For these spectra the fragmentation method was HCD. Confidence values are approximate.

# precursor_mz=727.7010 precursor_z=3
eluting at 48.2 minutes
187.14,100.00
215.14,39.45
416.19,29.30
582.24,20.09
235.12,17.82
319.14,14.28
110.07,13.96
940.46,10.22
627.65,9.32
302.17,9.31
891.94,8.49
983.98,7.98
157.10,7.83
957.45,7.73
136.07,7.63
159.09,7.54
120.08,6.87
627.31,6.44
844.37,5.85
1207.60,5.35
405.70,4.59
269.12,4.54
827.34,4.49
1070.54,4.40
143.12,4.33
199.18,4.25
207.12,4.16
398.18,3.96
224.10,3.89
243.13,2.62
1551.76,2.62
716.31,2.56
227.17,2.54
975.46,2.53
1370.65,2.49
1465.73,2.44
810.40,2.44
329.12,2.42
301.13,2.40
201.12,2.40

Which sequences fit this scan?
- TLSPGNQLYHLIQNWPHY, 0.99

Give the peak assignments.
immonium H = 110.07 | immonium Y = 136.07 | immonium W = 159.09 | a2 = 187.14 | internal LI-CO = 199.18 | internal LS = 201.12 | internal PH-CO = 207.12 | b2 = 215.14 | internal LI = 227.17 | internal PH = 235.12 | internal PGN = 269.12 | y2-H2O = 301.13 | b3 = 302.17 | y2 = 319.14 | y3-H2O = 398.18 | y3 = 416.19 | y15^3 = 627.31 | y15^3 13C = 627.65 | y5 = 716.31 | y6-NH3 = 827.34 | y6 = 844.37 | y14^2 = 891.94 | y15^2 = 940.46 | y7 = 957.45 | y16-NH3^2 = 975.46 | y16^2 = 983.98 | y8 = 1070.54 | y9 = 1207.60 | y10 = 1370.65